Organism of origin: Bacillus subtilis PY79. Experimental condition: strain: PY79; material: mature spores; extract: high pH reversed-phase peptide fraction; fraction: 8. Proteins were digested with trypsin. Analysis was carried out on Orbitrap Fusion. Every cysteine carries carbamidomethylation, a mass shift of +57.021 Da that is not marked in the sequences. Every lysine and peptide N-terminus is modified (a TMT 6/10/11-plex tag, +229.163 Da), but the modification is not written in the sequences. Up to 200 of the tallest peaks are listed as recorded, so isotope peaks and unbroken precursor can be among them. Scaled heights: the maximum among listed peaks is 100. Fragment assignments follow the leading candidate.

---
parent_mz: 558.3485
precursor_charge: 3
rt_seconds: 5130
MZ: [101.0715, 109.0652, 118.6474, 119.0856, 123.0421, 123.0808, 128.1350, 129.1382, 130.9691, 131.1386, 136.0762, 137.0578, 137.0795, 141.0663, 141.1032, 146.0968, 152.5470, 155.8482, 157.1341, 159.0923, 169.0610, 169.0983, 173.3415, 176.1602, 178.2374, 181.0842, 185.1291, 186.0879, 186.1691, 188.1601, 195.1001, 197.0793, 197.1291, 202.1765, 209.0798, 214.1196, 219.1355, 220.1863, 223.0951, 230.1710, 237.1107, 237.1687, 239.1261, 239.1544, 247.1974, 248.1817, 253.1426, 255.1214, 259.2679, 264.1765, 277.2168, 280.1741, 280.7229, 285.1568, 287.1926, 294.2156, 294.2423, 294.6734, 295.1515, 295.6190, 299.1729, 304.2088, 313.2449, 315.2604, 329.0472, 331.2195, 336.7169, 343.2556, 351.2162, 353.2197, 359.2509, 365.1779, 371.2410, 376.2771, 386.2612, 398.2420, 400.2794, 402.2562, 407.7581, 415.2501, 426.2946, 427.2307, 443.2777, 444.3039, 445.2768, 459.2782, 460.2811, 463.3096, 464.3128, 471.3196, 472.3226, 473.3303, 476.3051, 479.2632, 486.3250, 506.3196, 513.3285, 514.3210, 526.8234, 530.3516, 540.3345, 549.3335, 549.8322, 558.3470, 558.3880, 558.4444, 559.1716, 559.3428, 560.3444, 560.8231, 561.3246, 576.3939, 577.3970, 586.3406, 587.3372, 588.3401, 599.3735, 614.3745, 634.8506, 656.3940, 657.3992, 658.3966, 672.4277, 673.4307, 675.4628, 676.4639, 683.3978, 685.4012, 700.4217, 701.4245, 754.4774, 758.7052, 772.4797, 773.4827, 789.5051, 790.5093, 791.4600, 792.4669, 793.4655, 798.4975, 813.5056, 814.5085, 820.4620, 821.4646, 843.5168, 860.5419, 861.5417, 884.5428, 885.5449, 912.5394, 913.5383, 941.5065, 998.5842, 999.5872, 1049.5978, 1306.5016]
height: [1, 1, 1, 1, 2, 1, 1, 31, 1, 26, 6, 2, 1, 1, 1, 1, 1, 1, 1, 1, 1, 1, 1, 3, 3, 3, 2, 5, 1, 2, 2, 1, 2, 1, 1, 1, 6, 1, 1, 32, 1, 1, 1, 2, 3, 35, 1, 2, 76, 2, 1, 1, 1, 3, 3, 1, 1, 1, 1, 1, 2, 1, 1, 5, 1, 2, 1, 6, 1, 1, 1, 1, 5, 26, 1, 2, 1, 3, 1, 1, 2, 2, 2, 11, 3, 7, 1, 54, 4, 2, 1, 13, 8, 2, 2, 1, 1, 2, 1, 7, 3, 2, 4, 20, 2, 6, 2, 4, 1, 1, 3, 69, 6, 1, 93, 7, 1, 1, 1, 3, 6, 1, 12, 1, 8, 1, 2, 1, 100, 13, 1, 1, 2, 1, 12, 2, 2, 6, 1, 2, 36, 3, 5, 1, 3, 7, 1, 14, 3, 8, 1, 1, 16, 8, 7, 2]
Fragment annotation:
376.2771  y1
463.3096  y2
576.3939  y3
675.4628  y4
789.5051  y5
860.5419  y6
331.2195  b1
402.2562  b2
459.2782  b3
587.3372  b4
700.4217  b5
813.5056  b6
884.5428  b7
998.5842  b8
359.2509  y1-17
772.4797  y5-17
843.5168  y6-17
599.3735  y9-17^2
683.3978  b5-17
559.3428  a4
672.4277  a5
157.1341  internal LA-28
185.1291  internal LA
186.0879  internal GQ
214.1196  internal NV
285.1568  internal ANV
299.1729  internal GQI
398.2420  internal LANV
101.0715  Q immonium
230.1710  cleaved tag
128.1350  tag reporter
129.1382  tag reporter
131.1386  tag reporter
460.2811  b3 13C
464.3128  y2 13C
560.3444  a4 13C
577.3970  y3 13C
588.3401  b4 13C
673.4307  a5 13C
676.4639  y4 13C
701.4245  b5 13C
773.4827  y5-17 13C
790.5093  y5 13C
814.5085  b6 13C
861.5417  y6 13C
885.5449  b7 13C
999.5872  b8 13C
Possible peptides:
* TAGQILANVLSK - 0.99
Calculated mass: 1672.0289 Da | Precursor error: -3.1 ppm | Cleavages seen: 11 of 11 | Source protein: Dipicolinate synthase subunit A (dpaA, Q04809) | Protein positions: 275-286 | Order not fixed by the main ion series: none